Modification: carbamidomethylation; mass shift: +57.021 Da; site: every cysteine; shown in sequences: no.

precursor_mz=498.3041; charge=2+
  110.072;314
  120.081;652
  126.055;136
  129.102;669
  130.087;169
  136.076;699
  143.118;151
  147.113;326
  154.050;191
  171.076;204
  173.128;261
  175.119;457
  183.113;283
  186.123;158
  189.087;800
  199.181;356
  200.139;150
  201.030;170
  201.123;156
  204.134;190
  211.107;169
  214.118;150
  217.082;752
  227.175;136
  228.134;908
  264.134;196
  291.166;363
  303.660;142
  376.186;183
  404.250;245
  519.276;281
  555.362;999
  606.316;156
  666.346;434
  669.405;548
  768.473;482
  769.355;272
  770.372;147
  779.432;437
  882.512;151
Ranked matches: {"LNVNPLLGR": "near certain, 99%"}
Mods: none; Formula: C44H78N14O12; Theoretical neutral mass: 994.5924 Da; Mass error: +1.3 ppm; Cleavages seen: 5 of 8; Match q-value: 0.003; Source protein: 56 kDa early-staged encapsulation-inducing protein (enp-2, Q9Y1W6); Position in protein: 305-313; Species: Tenebrio molitor; Precursor neutral mass: 994.594 Da; Stretches of unproven order: P5-G8
Peak annotations:
175.119: y1
555.362: y5
669.405: y6
768.473: y7
882.512: y8
228.134: b2
211.107: b2-NH3
200.139: a2

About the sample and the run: The sample was obtained from Tenebrio molitor. The sample: material: ovary; time: 1 days post-eclosion. The proteins were cleaved with trypsin. Run on Q Exactive HF, fragmented with HCD.